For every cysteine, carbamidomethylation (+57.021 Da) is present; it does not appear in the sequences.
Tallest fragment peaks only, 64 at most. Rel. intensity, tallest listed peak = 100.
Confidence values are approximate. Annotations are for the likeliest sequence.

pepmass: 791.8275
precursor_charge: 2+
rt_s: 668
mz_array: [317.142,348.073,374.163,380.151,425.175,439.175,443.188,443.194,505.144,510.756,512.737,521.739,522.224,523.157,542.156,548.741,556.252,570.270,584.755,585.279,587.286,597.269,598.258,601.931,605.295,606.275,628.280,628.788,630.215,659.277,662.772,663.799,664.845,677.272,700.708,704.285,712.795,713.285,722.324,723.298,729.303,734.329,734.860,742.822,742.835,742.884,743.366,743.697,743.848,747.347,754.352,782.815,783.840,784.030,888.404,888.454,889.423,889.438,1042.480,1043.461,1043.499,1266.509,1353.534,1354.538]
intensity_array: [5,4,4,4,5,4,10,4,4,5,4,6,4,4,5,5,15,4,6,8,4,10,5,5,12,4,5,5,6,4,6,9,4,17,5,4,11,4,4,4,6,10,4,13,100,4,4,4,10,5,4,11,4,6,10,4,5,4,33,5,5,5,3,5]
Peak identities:
y7 605.295
y8 +E 734.329
y10 +PG 888.404
y12 +PG 1042.480
y12²⁺ 521.739
y14 +GS[Phospho] 1266.509
y15 +S 1353.534
y15²⁺ 677.272
y16²⁺ +A 712.795
b4 317.142
b5 +G 374.163
y7-H2O 587.286
y12-H2O²⁺ 512.737
y13-H3PO4²⁺ 556.252
y14-H3PO4²⁺ 584.755
y15-H3PO4²⁺ 628.280
y16-H3PO4²⁺ 663.799
y16-NH3²⁺ 704.285
b6-H3PO4 443.188
b6-H2O 523.157
b8-H3PO4 597.269
parent-H3PO4²⁺ 742.835
parent-H2O²⁺ 782.815
y15-H3PO4²⁺+i 628.788
y15+i 1354.538
Assignment: SAASGS[Phospho]PGPGEGSAGGEK
Chance of being right: 0.90
Also possible: none found
Mods: phosphorylation on S6; Formula: C59H96N19O30P; Theoretical neutral mass: 1581.6308 Da; Error: +6.1 ppm; Explained intensity: 62%; Backbone bonds with an ion: 8 of 17; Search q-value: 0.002; Protein match: Transcription intermediary factor 1-beta (TRIM28, Q13263); Neutral mass: 1581.640 Da; Peptide ends: one end was not made by the enzyme

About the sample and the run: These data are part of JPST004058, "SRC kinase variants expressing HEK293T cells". The origin of the sample is Homo sapiens. Recorded for this sample: strain: HEK293T; material: cell lysate; extract: TiO2 phosphopeptide enrichment. Digestion: trypsin.